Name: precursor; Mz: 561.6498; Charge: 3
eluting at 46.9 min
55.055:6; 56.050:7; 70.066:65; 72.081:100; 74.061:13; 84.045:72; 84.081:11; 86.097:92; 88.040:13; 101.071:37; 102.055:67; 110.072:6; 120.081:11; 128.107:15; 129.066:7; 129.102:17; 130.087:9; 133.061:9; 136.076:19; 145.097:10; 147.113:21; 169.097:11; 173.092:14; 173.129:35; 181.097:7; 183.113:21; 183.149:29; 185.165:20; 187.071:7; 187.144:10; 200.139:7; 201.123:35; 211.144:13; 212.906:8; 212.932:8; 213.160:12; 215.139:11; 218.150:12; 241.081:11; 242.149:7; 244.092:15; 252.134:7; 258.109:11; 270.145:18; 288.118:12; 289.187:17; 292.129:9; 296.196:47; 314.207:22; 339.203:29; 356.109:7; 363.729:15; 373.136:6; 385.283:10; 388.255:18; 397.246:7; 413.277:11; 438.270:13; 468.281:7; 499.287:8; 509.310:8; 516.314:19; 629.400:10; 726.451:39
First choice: VTLVTADQEPIQVAAK (99%)
Theoretical neutral mass: 1681.9251 Da
Precursor mass error: +1.5 ppm
Explained intensity: 86%
Bonds covered: 10 of 15
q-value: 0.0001
Species: Fructobacillus tropaeoli
Observed mass: 1681.928 Da
Order not shown by the fragments: V1-T2, T5-E9
Identified fragments: [(147.113, "y1"), (74.061, "y1²⁺"), (218.150, "y2"), (289.187, "y3"), (145.097, "y3²⁺"), (388.255, "y4"), (516.314, "y5"), (629.400, "y6"), (726.451, "y7"), (363.729, "y7²⁺"), (201.123, "b2"), (314.207, "b3"), (413.277, "b4"), (129.102, "y1-H2O"), (130.087, "y1-NH3"), (200.139, "y2-H2O"), (499.287, "y5-NH3"), (183.113, "b2-H2O"), (296.196, "b3-H2O"), (173.129, "a2"), (385.283, "a4"), (173.092, "internal TA"), (183.149, "internal PI-CO"), (185.165, "internal LV-CO"), (187.071, "internal AD"), (187.144, "internal TL-CO"), (211.144, "internal PI"), (213.160, "internal LV"), (215.139, "internal TL"), (242.149, "internal IQ"), (244.092, "internal DQ"), (258.109, "internal QE"), (288.118, "internal TAD"), (339.203, "internal PIQ"), (373.136, "internal DQE"), (438.270, "internal PIQV"), (509.310, "internal PIQVA"), (70.066, "P immonium"), (72.081, "V immonium"), (84.045, "E-H2O immonium"), (84.081, "K-NH3 immonium"), (86.097, "L/I immonium"), (88.040, "D immonium"), (101.071, "Q immonium"), (102.055, "E immonium")]

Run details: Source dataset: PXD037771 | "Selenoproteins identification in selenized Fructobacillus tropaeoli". Taxon: Fructobacillus tropaeoli. The study examines how the lactic acid bacterium Fructobacillus tropaeoli CRL 2034 makes selenoproteins. Cells were grown with 0 or 5 ppm selenium, and their cell-free extracts were separated by size-exclusion chromatography with selenium detection by ICP-MS. The main selenium peak was then digested and analysed by shotgun proteomics. Conditions of this sample: strain: CRL 2034; material: cell-free extract; medium: MRSf; time: 24 h growth; extract: size-exclusion chromatography selenium peak fraction, trypsin digest. Proteolytic enzyme: trypsin. Precursors were fragmented using HCD; instrument: Q Exactive HF.